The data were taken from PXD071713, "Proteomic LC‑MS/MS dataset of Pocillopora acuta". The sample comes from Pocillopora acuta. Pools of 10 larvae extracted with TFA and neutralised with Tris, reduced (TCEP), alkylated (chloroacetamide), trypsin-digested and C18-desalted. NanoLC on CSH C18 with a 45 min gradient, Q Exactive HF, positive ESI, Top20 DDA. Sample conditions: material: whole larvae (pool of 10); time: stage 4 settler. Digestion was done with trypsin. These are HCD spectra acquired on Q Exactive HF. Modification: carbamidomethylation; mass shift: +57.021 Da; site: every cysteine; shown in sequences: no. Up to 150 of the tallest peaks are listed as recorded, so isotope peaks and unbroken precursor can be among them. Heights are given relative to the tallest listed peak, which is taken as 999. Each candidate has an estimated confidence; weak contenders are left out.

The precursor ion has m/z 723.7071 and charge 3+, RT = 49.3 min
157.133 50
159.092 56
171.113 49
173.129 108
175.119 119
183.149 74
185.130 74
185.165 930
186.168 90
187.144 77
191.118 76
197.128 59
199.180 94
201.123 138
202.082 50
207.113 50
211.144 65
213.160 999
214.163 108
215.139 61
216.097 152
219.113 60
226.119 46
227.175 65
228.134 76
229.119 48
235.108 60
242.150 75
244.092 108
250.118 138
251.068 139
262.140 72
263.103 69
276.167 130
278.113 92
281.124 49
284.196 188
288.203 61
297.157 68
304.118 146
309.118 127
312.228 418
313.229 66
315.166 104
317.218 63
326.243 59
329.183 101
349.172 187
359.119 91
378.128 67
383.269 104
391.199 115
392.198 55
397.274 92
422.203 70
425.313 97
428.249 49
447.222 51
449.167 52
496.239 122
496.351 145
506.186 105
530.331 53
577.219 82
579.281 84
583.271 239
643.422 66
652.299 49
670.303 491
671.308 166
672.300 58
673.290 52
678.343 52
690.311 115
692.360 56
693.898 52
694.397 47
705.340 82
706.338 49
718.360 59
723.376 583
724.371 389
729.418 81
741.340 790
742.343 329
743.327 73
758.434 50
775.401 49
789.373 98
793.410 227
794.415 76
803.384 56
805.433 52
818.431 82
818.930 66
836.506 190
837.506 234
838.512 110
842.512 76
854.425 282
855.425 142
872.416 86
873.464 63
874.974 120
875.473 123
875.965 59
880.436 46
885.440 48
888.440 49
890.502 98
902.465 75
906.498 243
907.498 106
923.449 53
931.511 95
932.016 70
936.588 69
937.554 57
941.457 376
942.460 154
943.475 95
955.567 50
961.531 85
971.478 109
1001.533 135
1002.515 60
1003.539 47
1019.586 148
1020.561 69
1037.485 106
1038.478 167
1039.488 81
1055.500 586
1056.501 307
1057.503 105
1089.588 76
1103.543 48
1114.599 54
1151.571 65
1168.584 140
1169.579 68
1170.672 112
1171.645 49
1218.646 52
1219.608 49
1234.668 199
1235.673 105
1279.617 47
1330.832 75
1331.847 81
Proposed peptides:
#1 VIVLAFDDQINSLASSFSDK: 0.99
Formula: C97H153N23O33 | Calculated mass: 2168.1001 Da | Error: -0.3 ppm | Protein: VWFA domain-containing protein (PMEA_00008792, A0AAU9WQN1) | Measured neutral mass: 2168.099 Da
What each peak is: 157.133 = int. LA-CO, 173.129 = int. SL-CO, 185.130 = int. LA, 185.165 = a2, 186.168 = a2 M+1, 191.118 = int. AF-CO, 201.123 = int. SL, 202.082 = int. NS, 207.113 = int. SF-CO, 213.160 = b2, 214.163 = b2 M+1, 216.097 = int. DQ-CO, 219.113 = int. AF, 228.134 = int. IN, 235.108 = int. SF, 242.150 = int. QI, 244.092 = int. DQ, 262.140 = y2, 263.103 = int. FD, 284.196 = int. VLA, 297.157 = int. INS-H2O, 312.228 = b3, 313.229 = b3 M+1, 315.166 = int. INS, 326.243 = int. IVL, 349.172 = y3, 359.119 = int. DDQ, 378.128 = int. FDD, 425.313 = b4, 428.249 = int. INSL, 447.222 = int. LAFD, 449.167 = int. AFDD, 496.239 = y4, 496.351 = b5, 506.186 = int. FDDQ, 583.271 = y5, 643.422 = b6, 652.299 = y6-H2O, 670.303 = y6, 671.308 = y6 M+1, 741.340 = y7, 742.343 = y7 M+1, 854.425 = y8, 855.425 = y8 M+1, 873.464 = b8, 923.449 = y9-H2O, 941.457 = y9, 942.460 = y9 M+1, 1001.533 = b9, 1037.485 = y10-H2O, 1038.478 = y10-NH3, 1039.488 = y10-NH3 M+1, 1055.500 = y10, 1056.501 = y10 M+1, 1057.503 = y10 M+2, 1168.584 = y11, 1169.579 = y11 M+1, 1279.617 = y12-NH3